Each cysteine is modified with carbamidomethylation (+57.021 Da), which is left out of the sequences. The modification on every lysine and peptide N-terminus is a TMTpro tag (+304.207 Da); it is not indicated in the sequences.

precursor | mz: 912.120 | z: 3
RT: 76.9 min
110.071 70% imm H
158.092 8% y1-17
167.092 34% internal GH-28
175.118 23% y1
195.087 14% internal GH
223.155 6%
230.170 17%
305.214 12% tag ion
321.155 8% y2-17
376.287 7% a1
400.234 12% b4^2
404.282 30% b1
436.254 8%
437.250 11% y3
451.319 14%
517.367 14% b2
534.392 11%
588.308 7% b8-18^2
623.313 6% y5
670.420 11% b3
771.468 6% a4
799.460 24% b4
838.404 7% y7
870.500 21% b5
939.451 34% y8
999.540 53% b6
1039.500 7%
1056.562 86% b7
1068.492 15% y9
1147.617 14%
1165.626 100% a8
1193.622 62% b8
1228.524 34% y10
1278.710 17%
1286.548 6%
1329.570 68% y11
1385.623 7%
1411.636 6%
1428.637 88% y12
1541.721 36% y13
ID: VLH[Oxidation]EAEGHIVTCETNTGEVYR
Match confidence: 0.90
Other possibilities: n/a
Modifications: oxidation on H3; Molecular formula: C110[13C]7H185N31[15N]2O40S; Calculated mass: 2733.3353 Da; Share of listed intensity explained: 89%; Bond coverage: 17 of 20; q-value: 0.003; From protein: Small nuclear ribonucleoprotein Sm D3 (Snrpd3, P62320); Taxon: Mus musculus; Measured neutral mass: 2733.338 Da; Stretches of unproven order: N15-T16, G17-E18, V19-Y20

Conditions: This sample is of Mus musculus origin. The sample: material: chondrocytes; extract: total protein (unenriched); fraction: 04. The digestion used trypsin. Source instrument: Orbitrap Fusion Lumos.